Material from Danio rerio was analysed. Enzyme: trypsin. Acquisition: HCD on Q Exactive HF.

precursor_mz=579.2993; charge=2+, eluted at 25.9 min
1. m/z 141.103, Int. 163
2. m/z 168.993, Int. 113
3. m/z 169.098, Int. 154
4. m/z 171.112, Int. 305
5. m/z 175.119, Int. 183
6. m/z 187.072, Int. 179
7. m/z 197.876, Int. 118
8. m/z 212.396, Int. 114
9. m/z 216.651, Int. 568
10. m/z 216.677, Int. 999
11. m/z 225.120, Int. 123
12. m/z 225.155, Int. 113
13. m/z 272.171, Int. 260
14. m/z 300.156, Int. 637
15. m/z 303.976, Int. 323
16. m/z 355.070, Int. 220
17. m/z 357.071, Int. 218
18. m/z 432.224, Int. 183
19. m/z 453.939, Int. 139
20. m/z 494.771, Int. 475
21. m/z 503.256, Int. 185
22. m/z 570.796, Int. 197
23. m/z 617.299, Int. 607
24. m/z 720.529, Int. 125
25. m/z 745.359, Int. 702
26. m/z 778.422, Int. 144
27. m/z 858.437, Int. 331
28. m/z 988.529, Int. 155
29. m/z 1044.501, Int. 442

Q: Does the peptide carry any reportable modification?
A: No, none.

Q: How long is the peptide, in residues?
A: Residues: 10.

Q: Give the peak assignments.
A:
b2	171.11
y1	175.12
int. GE	187.07
b3	300.16
y3	432.22
y4	503.26
y5	617.30
y6	745.36
y7	858.44
y9	1044.50

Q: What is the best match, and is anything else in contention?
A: IGELQNAQER
Conf.: 99%
Alternative assignments: none found

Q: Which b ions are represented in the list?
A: b2 and b3.

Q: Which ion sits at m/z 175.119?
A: The signal at m/z 175.119 is annotated y1: the last residue (R), charge 1+.